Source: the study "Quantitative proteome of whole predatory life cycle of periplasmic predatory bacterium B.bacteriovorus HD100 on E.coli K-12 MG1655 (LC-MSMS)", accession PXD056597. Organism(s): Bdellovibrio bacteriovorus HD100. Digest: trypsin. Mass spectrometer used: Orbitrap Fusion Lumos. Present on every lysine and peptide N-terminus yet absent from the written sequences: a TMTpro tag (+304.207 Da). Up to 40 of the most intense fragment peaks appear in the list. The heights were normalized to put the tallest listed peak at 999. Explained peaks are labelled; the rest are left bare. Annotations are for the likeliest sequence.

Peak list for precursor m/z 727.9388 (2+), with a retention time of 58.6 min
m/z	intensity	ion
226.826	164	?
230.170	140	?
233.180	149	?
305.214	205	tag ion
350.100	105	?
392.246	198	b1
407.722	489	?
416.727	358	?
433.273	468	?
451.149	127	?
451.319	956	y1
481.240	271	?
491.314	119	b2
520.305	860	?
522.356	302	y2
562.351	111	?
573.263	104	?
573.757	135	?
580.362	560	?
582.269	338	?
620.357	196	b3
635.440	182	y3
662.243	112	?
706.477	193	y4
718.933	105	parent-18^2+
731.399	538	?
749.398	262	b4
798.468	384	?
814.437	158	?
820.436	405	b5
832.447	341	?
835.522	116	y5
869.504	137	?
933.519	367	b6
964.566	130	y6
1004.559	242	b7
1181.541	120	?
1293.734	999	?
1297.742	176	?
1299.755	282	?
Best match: SVEEALAK
Match confidence: high, 99%
Modified residues: only the fixed ones | Chemical formula: C52[13C]14H113N11[15N]4O20 | Theoretical neutral mass: 1453.8637 Da | Precursor error: -0.5 ppm | Share of listed intensity explained: 34% | Backbone bonds with an ion: 7 of 7 | Protein: Lon protease 2 (lon2, Q6MGP8) | Location: 42-49 | Protein's organism: Bdellovibrio bacteriovorus | Measured neutral mass: 1453.863 Da | Stretches of unproven order: none
Likely co-fragmented peptide: QSPNTM[Oxidation]SDMAAFEK, 3+, precursor 727.70. Ions: 520.31 is b2 | 580.36 is y2 | 731.40 is b4 | 798.47 is y4 | 832.45 is b5 | 869.50 is y5 | 1181.54 is b8